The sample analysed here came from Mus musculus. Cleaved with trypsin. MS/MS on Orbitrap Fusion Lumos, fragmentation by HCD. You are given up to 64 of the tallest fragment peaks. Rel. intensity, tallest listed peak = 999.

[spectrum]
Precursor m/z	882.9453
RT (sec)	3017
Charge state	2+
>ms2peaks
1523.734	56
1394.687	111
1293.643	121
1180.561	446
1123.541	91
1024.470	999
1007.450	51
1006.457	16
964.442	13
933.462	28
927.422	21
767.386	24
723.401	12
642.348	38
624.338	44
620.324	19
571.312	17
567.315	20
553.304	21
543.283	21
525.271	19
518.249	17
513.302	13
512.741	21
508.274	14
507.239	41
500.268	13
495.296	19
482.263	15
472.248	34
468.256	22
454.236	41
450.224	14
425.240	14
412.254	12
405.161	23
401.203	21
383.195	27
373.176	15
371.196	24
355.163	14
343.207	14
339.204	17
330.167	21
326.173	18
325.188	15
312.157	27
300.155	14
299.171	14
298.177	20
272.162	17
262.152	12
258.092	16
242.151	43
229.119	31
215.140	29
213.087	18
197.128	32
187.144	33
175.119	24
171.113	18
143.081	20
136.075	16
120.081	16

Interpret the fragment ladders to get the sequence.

The precursor is at m/z 882.9453, its charge is 2+, and its neutral mass is 1763.876 Da.

Reading the y ions from the C-terminus, with water plus a proton (19.018) as the start:
y1 175.119: +156.101 = R
y2 262.152: +87.033 = S
y ion 507.239: +245.087 = a gap that fits M + N (order open)
y ion 620.324: +113.085 = L/I
y ion 767.386: +147.062 = F
y ion 927.422: +160.036 = C(+57.02)
y ion 1024.470: +97.048 = P
y ion 1123.541: +99.071 = V
y ion 1180.561: +57.020 = G
y ion 1293.643: +113.082 = L/I
y ion 1394.687: +101.044 = T
y ion 1523.734: +129.047 = E
Delta (MH+ - last y): 241.15 = a gap that fits L/I + Q (order open)

b series read N-terminus first; origin at a proton (1.007):
b2 143.081: +142.074 = perhaps A + A
b3 242.151: +99.070 = V
b4 371.196: +129.045 = E
b5 472.248: +101.052 = T
b7 642.348: +170.100 = a gap that fits A + V, or G + L/I (order open)

That gives [142.074 Da]VETLGVPC(cam)FL[245.087 Da]SR; these steps do not settle the rest. Read L as L or I.

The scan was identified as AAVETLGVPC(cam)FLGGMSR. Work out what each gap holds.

- AA: calculated 142.074, observed 142.074
- GGM: calculated 245.083, observed 245.087
Total: 1763.870 Da calculated, 1763.876 Da from the precursor.

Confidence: very high
Peaks accounted for:
120.081 → immonium F
143.081 → b2
171.113 → int. AV
175.119 → y1
187.144 → int. TL-CO
197.128 → int. VP
215.140 → int. TL
229.119 → int. VE
242.151 → b3
258.092 → int. PC(cam)
262.152 → y2
272.162 → int. TLG
300.155 → int. AVE
312.157 → int. VET-H2O
330.167 → int. VET
371.196 → b4
401.203 → int. AVET
405.161 → int. PC(cam)F
454.236 → b5-H2O
472.248 → b5
507.239 → y5
512.741 → y9^2
567.315 → b6-H2O
620.324 → y6
624.338 → b7-H2O
642.348 → b7
723.401 → b8-H2O
767.386 → y7
927.422 → y8
1006.457 → y9-H2O
1007.450 → y9-NH3
1024.470 → y9
1123.541 → y10
1180.561 → y11
1293.643 → y12
1394.687 → y13
1523.734 → y14